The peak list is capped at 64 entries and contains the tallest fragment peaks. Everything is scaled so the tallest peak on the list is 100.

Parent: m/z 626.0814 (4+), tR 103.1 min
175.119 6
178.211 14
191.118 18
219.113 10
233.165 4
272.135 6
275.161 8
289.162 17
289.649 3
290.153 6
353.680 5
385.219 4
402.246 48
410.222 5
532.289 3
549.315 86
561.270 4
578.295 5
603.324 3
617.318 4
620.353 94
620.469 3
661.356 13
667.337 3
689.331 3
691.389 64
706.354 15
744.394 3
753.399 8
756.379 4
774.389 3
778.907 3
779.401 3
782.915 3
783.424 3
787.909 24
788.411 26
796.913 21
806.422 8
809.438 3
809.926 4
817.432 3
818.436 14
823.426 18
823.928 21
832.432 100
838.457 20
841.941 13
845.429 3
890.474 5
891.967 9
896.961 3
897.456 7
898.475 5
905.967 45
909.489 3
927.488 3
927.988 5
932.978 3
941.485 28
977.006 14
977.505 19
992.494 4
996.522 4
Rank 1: KGYTQQLAFRQPSSAFAAFLNR, probability 0.99
Modified residues: none; Chemical formula: C114H173N33O31; Monoisotopic mass: 2500.2975 Da; Neutral mass: 2500.296 Da; Residues the ladder does not order: K1-Q5, F9-Q11, P12-S13
Fragment assignments: 175.119 (y1) | 191.118 (int AF-CO) | 219.113 (int AF) | 272.135 (y2-NH3) | 275.161 (y4^2) | 289.162 (y2) | 289.649 (b5^2) | 290.153 (int AFA) | 353.680 (b6^2) | 385.219 (y3-NH3) | 402.246 (y3) | 410.222 (b7^2) | 532.289 (y4-NH3) | 549.315 (y4) | 561.270 (b5-NH3) | 578.295 (b5) | 603.324 (y5-NH3) | 620.353 (y5) | 661.356 (b11^2) | 689.331 (b6-NH3) | 691.389 (y6) | 706.354 (b6) | 744.394 (b13-H2O^2) | 753.399 (b13^2) | 787.909 (b14-H2O^2) | 788.411 (b14-H2O^2+i) | 796.913 (b14^2) | 806.422 (y14^2) | 823.426 (b15-H2O^2) | 823.928 (b15-H2O^2+i) | 832.432 (b15^2) | 838.457 (y7) | 841.941 (y15^2) | 890.474 (b8) | 896.961 (b16-H2O^2) | 897.456 (b16-NH3^2) | 905.967 (b16^2) | 909.489 (y8) | 932.978 (b17-NH3^2) | 941.485 (b17^2) | 977.006 (b18^2) | 977.505 (b18^2+i) | 996.522 (y9)

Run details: The biological source of the sample is Macaca mulatta. Conditions of this sample: material: depleted plasma; health: cortical injury of primary motor cortex; time: 14 days after injury (before second infusion). Digestion was done with trypsin. Precursors were fragmented using HCD; instrument: Orbitrap Fusion Lumos.